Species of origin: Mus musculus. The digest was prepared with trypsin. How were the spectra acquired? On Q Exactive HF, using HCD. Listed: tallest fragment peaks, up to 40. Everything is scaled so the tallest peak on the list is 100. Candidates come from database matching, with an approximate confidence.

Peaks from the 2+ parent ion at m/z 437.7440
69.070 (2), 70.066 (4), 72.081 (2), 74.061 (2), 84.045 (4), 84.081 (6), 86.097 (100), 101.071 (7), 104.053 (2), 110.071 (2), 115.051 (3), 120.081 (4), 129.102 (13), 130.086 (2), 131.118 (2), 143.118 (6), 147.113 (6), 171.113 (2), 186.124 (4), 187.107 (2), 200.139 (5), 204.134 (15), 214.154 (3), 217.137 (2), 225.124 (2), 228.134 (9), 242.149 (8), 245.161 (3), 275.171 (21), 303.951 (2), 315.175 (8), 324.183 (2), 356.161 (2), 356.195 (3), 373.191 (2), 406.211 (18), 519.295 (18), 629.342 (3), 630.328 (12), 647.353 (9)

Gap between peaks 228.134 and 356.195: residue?
The peaks are 128.061 apart, matching glutamine (Q) with residue mass 128.059.

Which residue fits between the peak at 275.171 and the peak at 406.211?
Subtraction gives 131.040, which matches the residue mass of methionine (M) (131.040).

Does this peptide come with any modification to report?
No reportable modification.

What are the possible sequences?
{"GGIQIMAGK": "99%"}

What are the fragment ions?
86.10 is L/I immonium, 275.17 is y3, 519.30 is y5, 406.21 is y4, 204.13 is y2, 129.10 is y1-H2O, 630.33 is y6-NH3, 647.35 is y6, 228.13 is b3, 242.15 is internal IQ, 101.07 is Q immonium, 147.11 is y1, 143.12 is internal GI-CO, 84.08 is K-NH3 immonium, 200.14 is a3, 186.12 is y2-H2O, 84.05 is Q-NH3 immonium, 214.15 is internal IQ-CO, 115.05 is b2, 356.20 is b4, 130.09 is y1-NH3, 104.05 is M immonium, 324.18 is y6++, 373.19 is internal QIM, 187.11 is y2-NH3, 171.11 is internal GI

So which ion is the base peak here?
Ion L/I immonium is the peak at m/z 86.097: the immonium ion of leucine or isoleucine.